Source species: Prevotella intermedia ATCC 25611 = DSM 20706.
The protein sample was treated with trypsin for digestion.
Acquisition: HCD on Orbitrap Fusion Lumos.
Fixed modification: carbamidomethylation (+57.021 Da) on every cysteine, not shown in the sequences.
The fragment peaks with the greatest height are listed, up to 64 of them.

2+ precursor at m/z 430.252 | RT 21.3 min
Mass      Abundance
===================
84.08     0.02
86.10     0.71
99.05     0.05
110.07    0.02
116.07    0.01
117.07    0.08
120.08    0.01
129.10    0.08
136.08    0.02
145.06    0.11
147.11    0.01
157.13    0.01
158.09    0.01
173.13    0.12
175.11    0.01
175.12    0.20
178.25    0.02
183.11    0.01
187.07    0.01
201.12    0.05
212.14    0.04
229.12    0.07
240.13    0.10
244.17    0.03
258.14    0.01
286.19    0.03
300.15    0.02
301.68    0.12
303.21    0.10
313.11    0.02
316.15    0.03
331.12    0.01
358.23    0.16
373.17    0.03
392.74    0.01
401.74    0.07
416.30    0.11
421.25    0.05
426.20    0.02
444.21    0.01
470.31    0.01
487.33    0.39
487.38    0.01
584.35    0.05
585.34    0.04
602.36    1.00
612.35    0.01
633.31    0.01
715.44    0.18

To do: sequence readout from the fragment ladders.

The precursor is at m/z 430.252, its charge is 2+, and its neutral mass is 858.489 Da.

Beginning at water plus a proton (19.018), read the y ions from the C-terminus:
y1 175.12: +156.10 = R
y2 303.21: +128.09 = K
y3 416.30: +113.09 = L/I
y4 487.33: +71.03 = A
y5 602.36: +115.03 = D
y6 715.44: +113.08 = L/I
Last y ion to MH+: 144.06 = possibly G + S

Starting from a proton (1.007), the b series reads from the N-terminus:
b2 145.06: +144.05 = possibly G + S
b3 258.14: +113.08 = L/I
b4 373.17: +115.03 = D
b5 444.21: +71.04 = A
Whole peptide (MH+, less water) minus the last b ion: 397.28 = a stretch that the mass alone does not identify

The steps fix [gap 144.05]LDALKR, where a mass stands for residues that they leave open. L is written for L/I.

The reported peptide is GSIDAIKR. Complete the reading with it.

144.05 = GS (calculated 144.053)
Peptide mass: 858.492 Da (calculated).

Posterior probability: 99%
Peak assignments:
175.12,y1
303.21,y2
416.30,y3
487.33,y4
244.17,y4^2+
602.36,y5
301.68,y5^2+
715.44,y6
358.23,y6^2+
401.74,y7^2+
145.06,b2
258.14,b3
373.17,b4
444.21,b5
158.09,y1-17
286.19,y2-17
470.31,y4-17
584.35,y5-18
585.34,y5-17
392.74,y7-18^2+
240.13,b3-18
426.20,b5-18
117.07,a2
421.25,prec-18^2+
173.13,internal-SI-28
183.11,internal-SI-18
187.07,internal-DA
201.12,internal-SI
229.12,internal-ID
300.15,internal-IDA
316.15,internal-SID
84.08,imm K-17
86.10,imm L/I